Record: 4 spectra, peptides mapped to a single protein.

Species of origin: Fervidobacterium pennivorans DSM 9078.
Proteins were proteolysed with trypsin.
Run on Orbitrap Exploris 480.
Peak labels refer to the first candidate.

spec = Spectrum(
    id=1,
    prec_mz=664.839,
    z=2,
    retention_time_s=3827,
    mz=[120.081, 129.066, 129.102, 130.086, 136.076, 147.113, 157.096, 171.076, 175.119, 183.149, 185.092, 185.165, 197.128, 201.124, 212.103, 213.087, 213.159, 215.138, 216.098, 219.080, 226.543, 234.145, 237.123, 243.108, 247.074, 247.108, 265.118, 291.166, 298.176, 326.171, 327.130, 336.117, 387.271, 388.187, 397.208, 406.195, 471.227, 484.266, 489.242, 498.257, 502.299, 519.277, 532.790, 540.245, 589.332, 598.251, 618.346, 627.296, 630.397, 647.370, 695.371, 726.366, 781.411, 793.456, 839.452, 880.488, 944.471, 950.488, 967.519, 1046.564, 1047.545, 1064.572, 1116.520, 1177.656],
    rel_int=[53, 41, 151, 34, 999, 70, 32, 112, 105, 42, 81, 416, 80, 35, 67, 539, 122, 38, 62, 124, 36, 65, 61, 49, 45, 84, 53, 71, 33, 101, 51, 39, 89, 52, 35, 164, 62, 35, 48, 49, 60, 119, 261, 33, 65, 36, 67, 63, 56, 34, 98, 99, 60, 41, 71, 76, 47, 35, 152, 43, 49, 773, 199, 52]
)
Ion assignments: 147.11 y1; 234.15 y2; 291.17 y3; 406.20 y4; 519.28 y5; 618.35 y6; 781.41 y7; 944.47 y8; 1116.52 y10; 213.16 b2; 129.10 y1-H2O; 130.09 y1-NH3; 388.19 y4-H2O; 185.17 a2; 336.12 int GDY; 136.08 immonium Y
Hits: {"LVGDYYVLN(deam)GSK": "99%"}

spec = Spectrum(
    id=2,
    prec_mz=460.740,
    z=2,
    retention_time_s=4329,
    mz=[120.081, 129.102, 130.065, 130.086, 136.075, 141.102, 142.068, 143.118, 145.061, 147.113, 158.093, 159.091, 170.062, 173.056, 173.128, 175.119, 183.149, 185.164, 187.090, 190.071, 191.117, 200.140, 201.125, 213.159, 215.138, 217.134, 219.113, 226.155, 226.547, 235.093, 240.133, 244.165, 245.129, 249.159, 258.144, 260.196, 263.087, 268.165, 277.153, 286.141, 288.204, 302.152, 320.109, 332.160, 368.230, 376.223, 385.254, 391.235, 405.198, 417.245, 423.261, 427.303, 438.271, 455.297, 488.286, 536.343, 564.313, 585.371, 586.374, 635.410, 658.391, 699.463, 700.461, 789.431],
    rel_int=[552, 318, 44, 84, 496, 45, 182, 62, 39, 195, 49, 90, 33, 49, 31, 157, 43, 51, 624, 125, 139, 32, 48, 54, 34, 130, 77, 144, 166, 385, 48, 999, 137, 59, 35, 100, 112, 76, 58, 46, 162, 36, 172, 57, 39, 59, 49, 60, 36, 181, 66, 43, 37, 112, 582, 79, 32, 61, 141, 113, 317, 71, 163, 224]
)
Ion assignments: 147.11 y1; 244.17 y2; 391.24 y3; 488.29 y4; 658.39 y6; 789.43 y7; 263.09 b2; 320.11 b3; 129.10 y1-H2O; 130.09 y1-NH3; 226.16 y2-H2O; 235.09 a2; 217.13 int PF-CO; 245.13 int PF; 268.17 int GIP; 302.15 int MGI; 120.08 immonium F
Hits: {"MMGIPFPK": "99%"}

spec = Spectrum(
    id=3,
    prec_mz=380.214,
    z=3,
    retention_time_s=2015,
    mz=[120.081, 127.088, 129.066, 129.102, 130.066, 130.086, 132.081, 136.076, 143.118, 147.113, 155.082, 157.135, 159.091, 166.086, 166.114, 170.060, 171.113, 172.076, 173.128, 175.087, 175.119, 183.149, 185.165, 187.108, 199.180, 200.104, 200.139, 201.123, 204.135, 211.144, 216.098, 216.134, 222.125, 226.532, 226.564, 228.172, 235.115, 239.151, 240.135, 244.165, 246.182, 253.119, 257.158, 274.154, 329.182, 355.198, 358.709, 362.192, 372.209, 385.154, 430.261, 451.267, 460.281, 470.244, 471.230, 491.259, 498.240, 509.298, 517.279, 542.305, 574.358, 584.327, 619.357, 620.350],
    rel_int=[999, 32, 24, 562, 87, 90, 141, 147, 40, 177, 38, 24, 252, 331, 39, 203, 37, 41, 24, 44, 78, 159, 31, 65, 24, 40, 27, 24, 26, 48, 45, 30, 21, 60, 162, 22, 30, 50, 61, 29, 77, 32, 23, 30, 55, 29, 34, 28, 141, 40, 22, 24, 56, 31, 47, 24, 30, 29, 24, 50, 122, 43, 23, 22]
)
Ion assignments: 166.09 y1; 253.12 y2; 257.16 b2; 491.26 b4; 619.36 b5; 358.71 b6 2+; 239.15 b2-H2O; 240.14 b2-NH3; 120.08 b2-H2O 2+; 355.20 int PIGS
Hits: {"KQFSKPIGSF": "99%"}

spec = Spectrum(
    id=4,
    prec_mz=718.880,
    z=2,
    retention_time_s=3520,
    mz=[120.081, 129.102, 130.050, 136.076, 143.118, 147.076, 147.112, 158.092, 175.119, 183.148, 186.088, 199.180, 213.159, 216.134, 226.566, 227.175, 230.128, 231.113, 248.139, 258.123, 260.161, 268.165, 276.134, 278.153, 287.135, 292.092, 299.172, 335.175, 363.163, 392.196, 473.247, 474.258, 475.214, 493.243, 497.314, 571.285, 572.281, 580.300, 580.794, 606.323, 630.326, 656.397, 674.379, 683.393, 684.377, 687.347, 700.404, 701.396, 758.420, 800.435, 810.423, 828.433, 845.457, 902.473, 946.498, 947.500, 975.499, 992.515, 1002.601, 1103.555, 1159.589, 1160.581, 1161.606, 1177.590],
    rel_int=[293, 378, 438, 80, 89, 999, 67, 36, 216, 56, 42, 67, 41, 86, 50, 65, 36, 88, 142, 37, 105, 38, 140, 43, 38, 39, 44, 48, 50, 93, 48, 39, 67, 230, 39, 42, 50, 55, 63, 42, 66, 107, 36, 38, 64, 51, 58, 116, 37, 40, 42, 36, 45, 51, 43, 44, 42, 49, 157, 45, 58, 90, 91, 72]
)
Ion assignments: 147.08 y1; 260.16 y2; 946.50 y9; 1161.61 y11; 276.13 b2; 363.16 b3; 701.40 b6; 758.42 b7; 845.46 b8; 992.52 b9; 1177.59 b11; 130.05 y1-NH3; 299.17 y3-H2O; 258.12 b2-H2O; 473.25 b4-H2O; 571.29 b5-NH3; 683.39 b6-H2O; 684.38 b6-NH3; 828.43 b8-NH3; 975.50 b9-NH3; 1103.56 b10-NH3; 1159.59 b11-H2O; 1160.58 b11-NH3; 580.30 b11-H2O 2+; 580.79 b11-NH3 2+; 248.14 a2; 335.18 a3; 158.09 int QG-CO; 186.09 int QG; 216.13 int SK; 268.17 int PIG; 630.33 int PIGSFQ; 120.08 immonium F; 947.50 y9 M+1
Hits: {"QFSKPIGSFQGIQ": "99%"}

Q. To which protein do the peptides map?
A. Acyl-CoA dehydrogenase (Ferpe_1160, H9UCL6).

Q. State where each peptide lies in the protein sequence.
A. MMGIPFPK (50-57), LVGDYYVLNGSK (143-154), KQFSKPIGSF (269-278), QFSKPIGSFQGIQ (270-282).

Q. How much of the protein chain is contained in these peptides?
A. 34 of 379 residues, which is 9%.